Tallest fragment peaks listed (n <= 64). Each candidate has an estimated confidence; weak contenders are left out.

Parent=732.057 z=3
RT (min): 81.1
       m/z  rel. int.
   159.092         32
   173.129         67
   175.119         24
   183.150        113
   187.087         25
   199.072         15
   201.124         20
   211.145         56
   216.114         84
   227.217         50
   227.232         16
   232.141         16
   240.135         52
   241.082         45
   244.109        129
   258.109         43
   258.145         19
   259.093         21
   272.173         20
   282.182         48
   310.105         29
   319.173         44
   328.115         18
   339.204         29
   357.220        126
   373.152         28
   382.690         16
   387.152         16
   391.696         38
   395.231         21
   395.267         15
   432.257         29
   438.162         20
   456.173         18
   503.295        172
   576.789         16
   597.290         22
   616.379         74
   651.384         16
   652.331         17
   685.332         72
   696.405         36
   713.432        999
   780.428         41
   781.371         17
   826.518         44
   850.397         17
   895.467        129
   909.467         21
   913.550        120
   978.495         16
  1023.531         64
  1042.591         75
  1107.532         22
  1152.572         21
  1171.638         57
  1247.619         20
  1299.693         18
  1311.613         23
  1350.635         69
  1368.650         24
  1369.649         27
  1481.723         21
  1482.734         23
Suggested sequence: GWEKPSPIQEESIPIALSGR (99%)
Elemental formula: C98H156N26O31; Monoisotopic mass: 2193.1430 Da; Intensity explained: 89%; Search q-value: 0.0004; Precursor neutral mass: 2193.149 Da; Peptide ends: one end was not made by the enzyme; Order taken from the database: G1-W2, K4-S6
Labelled peaks: y1 (175.119), y2 (232.141), y3 (319.173), y4 (432.257), y5 (503.295), y6 (616.379), y7 (713.432), y7++ (357.220), y8 (826.518), y9 (913.550), y10 (1042.591), y11 (1171.638), y12 (1299.693), b2 (244.109), b3 (373.152), b6 (685.332), b7++ (391.696), b8 (895.467), b9 (1023.531), b10 (1152.572), b10++ (576.789), b12 (1368.650), b13 (1481.723), y7-NH3 (696.405), b7-H2O++ (382.690), b12-H2O (1350.635), a2 (216.114), internal-SI-CO (173.129), internal-PI-CO (183.150), internal-SI (201.124), internal-PI (211.145), internal-EK-H2O (240.135), internal-EE-H2O (241.082), internal-QE (258.109), internal-EK (258.145), internal-EE (259.093), internal-PIA (282.182), internal-PIQ (339.204), internal-QEE (387.152), internal-PSPI (395.231), internal-IPIA (395.267), internal-PIQEE (597.290), internal-PSPIQE (652.331), imm. W (159.092), b12 M+1 (1369.649), b13 M+1 (1482.734)

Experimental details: Sample origin: Danio rerio. Proteolytic enzyme: trypsin. The method of fragmentation was HCD.